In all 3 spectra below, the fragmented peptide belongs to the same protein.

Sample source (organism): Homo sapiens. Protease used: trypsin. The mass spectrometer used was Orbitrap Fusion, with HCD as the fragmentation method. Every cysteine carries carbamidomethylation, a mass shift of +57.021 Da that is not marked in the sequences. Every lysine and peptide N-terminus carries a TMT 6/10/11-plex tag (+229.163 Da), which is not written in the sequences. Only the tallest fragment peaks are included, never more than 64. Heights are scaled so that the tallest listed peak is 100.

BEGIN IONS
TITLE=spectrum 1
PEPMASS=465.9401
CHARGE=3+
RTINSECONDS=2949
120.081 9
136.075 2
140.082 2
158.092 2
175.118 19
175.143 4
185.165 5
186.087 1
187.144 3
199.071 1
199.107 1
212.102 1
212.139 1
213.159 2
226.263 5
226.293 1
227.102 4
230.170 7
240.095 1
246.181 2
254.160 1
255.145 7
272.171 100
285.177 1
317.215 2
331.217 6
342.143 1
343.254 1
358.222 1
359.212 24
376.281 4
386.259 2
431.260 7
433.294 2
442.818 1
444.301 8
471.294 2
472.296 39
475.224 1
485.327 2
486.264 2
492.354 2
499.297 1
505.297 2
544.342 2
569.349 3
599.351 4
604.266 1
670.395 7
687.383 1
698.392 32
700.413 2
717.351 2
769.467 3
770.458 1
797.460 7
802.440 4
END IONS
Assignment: EIPEVLVDPR (99%)
Peak identities: y1 +R 175.118; y2 +P 272.171; y4 +VD 486.264; y5 +L 599.351; b1 +E 359.212; b2 +I 472.296; b3 +P 569.349; b4 +E 698.392; b5 +V 797.460; y1-NH3 158.092; y2-H2O 254.160; y2-NH3 255.145; a1 331.217; a2 444.301; a4 670.395; a5 769.467; int VL-CO 185.165; int PE-CO 199.107; int VL 213.159; int PE 227.102; cleaved tag 230.170

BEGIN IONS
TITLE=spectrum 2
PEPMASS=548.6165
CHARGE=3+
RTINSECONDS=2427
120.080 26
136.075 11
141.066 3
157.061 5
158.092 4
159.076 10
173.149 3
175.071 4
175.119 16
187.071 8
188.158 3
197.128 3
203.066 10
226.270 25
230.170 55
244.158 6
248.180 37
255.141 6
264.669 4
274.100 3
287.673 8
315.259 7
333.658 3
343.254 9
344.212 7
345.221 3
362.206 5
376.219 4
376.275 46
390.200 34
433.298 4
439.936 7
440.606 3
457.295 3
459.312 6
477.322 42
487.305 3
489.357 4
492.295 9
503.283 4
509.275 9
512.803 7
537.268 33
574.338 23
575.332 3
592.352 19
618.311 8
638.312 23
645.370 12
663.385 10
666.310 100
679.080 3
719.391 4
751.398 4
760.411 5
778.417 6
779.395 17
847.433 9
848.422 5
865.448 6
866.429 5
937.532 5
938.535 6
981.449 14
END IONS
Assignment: CFEISDADTK (99%)
Peak identities: y1 +K 376.275; y2 +T 477.322; y3 +D 592.352; y4 +A 663.385; y5 +D 778.417; y6 +S 865.448; b1 +C 390.200; b2 +F 537.268; b3 +E 666.310; b4 +I 779.395; b5 +S 866.429; b6 +D 981.449; y2-H2O 459.312; y3-H2O 574.338; y3-H2O 2+ 287.673; y4-H2O 645.370; y6-H2O 847.433; b5-H2O 848.422; a1 362.206; a2 509.275; a3 638.312; a4 751.398; int DA-CO 159.076; int SD-CO 175.071; int DA 187.071; int SD 203.066; int SDA 274.100; imm F 120.080; cleaved tag 230.170

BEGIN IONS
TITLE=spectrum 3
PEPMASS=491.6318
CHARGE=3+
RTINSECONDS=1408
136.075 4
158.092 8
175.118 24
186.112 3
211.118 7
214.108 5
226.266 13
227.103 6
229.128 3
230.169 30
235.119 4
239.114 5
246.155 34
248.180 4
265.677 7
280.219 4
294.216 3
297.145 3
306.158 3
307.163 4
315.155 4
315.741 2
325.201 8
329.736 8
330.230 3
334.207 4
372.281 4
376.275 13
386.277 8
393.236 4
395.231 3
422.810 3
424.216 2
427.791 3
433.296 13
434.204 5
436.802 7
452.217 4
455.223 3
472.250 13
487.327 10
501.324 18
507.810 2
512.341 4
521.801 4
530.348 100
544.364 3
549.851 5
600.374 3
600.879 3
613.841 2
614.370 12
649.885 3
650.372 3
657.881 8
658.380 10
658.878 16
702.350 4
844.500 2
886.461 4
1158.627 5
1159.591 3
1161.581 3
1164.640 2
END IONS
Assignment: KALTEPEAR (99%)
Peak identities: y1 +R 175.118; y2 +A 246.155; y4 +PE 472.250; y6 +TE 702.350; y8 +AL 886.461; b1 2+ +K 294.216; b2 2+ +A 329.736; b3 2+ +L 386.277; b4 2+ +T 436.802; b5 2+ +E 501.324; b6 2+ +P 549.851; b7 2+ +E 614.370; b8 2+ +A 649.885; y1-NH3 158.092; y2-NH3 229.128; y4-NH3 455.223; b4-H2O 2+ 427.791; cleaved tag 230.169

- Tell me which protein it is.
  Serine/threonine-protein kinase PLK1 (PLK1, P53350).

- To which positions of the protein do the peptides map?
  EIPEVLVDPR (39-48), CFEISDADTK (67-76), KALTEPEAR (146-154).

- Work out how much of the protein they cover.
  29 of 603 residues (5%).